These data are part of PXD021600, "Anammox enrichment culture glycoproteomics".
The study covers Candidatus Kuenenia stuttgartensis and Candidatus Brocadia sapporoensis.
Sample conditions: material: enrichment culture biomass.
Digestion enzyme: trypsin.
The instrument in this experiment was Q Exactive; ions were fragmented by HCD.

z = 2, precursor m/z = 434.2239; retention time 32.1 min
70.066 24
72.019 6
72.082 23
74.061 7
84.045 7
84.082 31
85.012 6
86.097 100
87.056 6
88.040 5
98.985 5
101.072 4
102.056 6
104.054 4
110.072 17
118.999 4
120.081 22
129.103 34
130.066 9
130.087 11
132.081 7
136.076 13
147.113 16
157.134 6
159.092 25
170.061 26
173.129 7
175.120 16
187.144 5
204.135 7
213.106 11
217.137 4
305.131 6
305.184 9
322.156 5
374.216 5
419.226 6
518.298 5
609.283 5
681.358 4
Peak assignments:
72.08: Imm-V
74.06: Imm-T
84.08: Imm-K-NH3
87.06: Imm-N
129.10: y1-H2O+
130.09: y1-NH3+
136.08: Imm-Y
147.11: y1+
159.09: Imm-W
204.14: y2+
305.18: y3+
322.16: a2+
419.23: y4+
518.30: y5+
681.36: y6+
Peptide: WYVNTGK (high, 99%)
PTMs: none
Formula: C41H58N10O11
Calculated mass: 866.4287 Da
Intensity explained: 39%
Bonds covered: 6 of 6
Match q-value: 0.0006
Organism: Kuenenia stuttgartiensis
Order not shown by the fragments: none